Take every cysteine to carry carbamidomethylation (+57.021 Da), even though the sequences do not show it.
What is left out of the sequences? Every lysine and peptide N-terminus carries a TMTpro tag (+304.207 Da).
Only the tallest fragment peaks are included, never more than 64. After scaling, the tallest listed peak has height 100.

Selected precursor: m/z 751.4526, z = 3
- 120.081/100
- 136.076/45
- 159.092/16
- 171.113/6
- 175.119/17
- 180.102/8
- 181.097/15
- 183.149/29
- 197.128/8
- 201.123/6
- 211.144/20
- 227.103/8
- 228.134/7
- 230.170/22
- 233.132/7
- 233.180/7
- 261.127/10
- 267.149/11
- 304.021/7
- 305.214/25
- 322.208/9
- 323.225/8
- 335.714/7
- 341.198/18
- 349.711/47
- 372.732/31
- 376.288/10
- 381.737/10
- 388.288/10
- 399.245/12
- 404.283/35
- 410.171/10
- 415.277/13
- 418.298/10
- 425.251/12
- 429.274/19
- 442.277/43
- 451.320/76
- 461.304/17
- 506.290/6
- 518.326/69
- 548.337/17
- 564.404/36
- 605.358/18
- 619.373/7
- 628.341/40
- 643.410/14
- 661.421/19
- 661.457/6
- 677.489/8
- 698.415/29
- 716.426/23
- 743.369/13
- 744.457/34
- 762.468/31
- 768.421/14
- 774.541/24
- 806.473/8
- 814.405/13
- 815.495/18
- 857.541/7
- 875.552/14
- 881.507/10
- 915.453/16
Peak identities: y1 451.320, y2 564.404, y3 677.489, y4 774.541, b2 461.304, b3 548.337, b4 661.421, b5 762.468, b6 875.552, b4-18 643.410, b5-18 744.457, b6-18 857.541, cleaved tag 305.214
Proposed peptides:
1) GVSLTLM[Oxidation]LVDEPLLK: 0.99
Theoretical neutral mass: 2251.3358 Da; Mass error: +0.1 ppm; Bond coverage: 9 of 14; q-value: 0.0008; Protein: Triokinase/FMN cyclase (Tkfc, Q4KLZ6); Location: 311-325; Organism: Rattus norvegicus; Neutral mass: 2251.336 Da; Stretches of unproven order: G1-V2, M7-E11
Likely also present: VNPTVFFDITADGEPLGR (3+), giving y1 175.119, y4 442.277, b2 518.326, y6 628.341, b4 716.426, y7 743.369, y8 814.405, b5 815.495, y9 915.453

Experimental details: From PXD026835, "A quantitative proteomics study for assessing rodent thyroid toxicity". The sample analysed here came from Rattus norvegicus. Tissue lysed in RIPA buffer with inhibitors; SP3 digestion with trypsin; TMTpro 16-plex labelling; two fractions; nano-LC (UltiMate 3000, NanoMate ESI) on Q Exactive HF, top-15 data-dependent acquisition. Sample conditions: strain: Wistar (RjHan:WI), male; material: liver; fraction: 1. Proteolytic enzyme: trypsin. How were the spectra acquired? On Q Exactive HF, using HCD.